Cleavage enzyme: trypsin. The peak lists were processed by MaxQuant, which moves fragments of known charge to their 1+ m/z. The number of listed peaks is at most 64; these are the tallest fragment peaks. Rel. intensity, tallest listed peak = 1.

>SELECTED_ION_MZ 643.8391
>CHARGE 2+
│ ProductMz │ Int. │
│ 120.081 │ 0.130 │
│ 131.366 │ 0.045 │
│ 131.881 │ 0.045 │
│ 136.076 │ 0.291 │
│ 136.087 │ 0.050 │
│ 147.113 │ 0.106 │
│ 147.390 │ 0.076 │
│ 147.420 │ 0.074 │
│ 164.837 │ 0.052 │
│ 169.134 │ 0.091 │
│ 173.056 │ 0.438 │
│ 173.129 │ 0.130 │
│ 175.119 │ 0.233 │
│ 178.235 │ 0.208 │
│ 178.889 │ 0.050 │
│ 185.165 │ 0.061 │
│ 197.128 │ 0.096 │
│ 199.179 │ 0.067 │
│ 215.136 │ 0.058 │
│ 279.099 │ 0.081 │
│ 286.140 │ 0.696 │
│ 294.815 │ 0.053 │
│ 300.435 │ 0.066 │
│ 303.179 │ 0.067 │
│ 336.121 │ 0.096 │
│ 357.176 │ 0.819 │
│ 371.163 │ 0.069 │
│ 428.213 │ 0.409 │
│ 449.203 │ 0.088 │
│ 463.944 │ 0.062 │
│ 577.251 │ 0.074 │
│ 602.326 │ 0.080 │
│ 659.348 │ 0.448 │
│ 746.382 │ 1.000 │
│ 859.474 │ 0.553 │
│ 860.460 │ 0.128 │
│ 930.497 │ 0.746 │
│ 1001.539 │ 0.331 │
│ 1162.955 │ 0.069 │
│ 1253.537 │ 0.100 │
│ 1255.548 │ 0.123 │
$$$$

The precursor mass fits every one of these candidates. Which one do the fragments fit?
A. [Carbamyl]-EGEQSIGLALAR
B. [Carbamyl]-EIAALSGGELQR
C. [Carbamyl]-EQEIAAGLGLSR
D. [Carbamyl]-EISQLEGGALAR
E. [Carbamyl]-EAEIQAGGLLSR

B.

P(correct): 90%
Annotation:
ion	m/z
y7	746.382
b3	357.176
y9	930.497
b2	286.140
y8	859.474
y6	659.348
b1	173.056
b4	428.213
y10	1001.539
y1	175.119
y5	602.326
y2	303.179